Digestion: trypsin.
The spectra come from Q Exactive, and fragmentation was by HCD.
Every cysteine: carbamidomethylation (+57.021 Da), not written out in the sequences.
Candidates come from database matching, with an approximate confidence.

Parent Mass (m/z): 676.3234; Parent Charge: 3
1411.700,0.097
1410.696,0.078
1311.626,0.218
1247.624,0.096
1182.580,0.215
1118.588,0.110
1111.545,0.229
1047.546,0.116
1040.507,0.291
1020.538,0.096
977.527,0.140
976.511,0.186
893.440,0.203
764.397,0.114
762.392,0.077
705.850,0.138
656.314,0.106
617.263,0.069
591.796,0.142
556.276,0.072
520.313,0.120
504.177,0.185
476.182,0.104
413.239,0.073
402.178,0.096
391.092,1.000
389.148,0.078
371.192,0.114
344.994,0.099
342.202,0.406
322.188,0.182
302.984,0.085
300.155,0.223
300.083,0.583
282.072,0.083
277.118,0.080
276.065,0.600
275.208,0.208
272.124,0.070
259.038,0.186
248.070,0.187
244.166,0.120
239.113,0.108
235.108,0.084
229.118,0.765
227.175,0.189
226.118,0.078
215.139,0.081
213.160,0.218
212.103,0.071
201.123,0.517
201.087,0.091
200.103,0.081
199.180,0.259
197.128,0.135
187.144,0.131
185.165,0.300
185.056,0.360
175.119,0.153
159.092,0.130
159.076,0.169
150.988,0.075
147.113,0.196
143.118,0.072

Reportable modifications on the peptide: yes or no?
Yes, specifically oxidation on M13.

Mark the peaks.
147.113 -> y(1), 275.208 -> y(2), 764.397 -> y(6), 893.440 -> y(7), 1040.507 -> y(8), 1111.545 -> y(9), 556.276 -> y(9)^2, 1182.580 -> y(10), 591.796 -> y(10)^2, 1311.626 -> y(11), 656.314 -> y(11)^2, 1410.696 -> y(12), 705.850 -> y(12)^2, 762.392 -> y(13)^2, 276.065 -> b(2), 391.092 -> b(3), 504.177 -> b(4), 617.263 -> b(5), 976.511 -> y(8)-64, 1047.546 -> y(9)-64, 1118.588 -> y(10)-64, 1247.624 -> y(11)-64, 248.070 -> a(2), 476.182 -> a(4), 272.124 -> internal-EAA, 300.155 -> internal-VEA, 342.202 -> internal-DLI, 371.192 -> internal-VEAA, 389.148 -> internal-CDL, 413.239 -> internal-IVEA, 1411.700 -> y(12) iso1

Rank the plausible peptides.
DCDLIVEAAFENM[+15.9949]EVKK
Est. probability: 0.99